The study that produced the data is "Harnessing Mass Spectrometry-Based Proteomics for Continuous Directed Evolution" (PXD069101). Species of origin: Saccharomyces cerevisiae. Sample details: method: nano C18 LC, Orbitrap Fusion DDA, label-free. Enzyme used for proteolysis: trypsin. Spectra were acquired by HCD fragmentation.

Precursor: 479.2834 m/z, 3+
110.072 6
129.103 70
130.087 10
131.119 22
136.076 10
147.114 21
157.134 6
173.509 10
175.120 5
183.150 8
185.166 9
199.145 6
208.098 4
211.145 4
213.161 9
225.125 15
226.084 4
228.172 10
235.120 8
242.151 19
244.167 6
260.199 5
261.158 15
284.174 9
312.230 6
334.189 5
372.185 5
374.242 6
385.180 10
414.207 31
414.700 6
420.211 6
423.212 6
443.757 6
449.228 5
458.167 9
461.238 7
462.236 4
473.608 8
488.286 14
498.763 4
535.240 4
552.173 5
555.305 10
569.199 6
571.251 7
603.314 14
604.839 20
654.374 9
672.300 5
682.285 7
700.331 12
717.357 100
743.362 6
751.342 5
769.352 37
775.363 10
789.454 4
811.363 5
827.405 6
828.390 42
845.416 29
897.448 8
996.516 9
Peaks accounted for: 110.07 -> imm H, 129.10 -> y1-H2O, 130.09 -> y1-NH3, 147.11 -> y1, 211.15 -> b2-NH3, 228.17 -> b2, 312.23 -> internal VVI, 385.18 -> y7 2+, 420.21 -> y4, 449.23 -> y8 2+, 473.61 -> parent-NH3 3+, 498.76 -> y9 2+, 535.24 -> y5, 555.31 -> y10 2+, 604.84 -> y11 2+, 654.37 -> y12 2+, 672.30 -> y6, 751.34 -> y7-H2O, 769.35 -> y7, 897.45 -> y8, 996.52 -> y9
Call: KVVIVKPHDEGSK
Est. probability: 0.99
Modifications: none
Elemental formula: C64H110N18O19
Matched intensity: 34%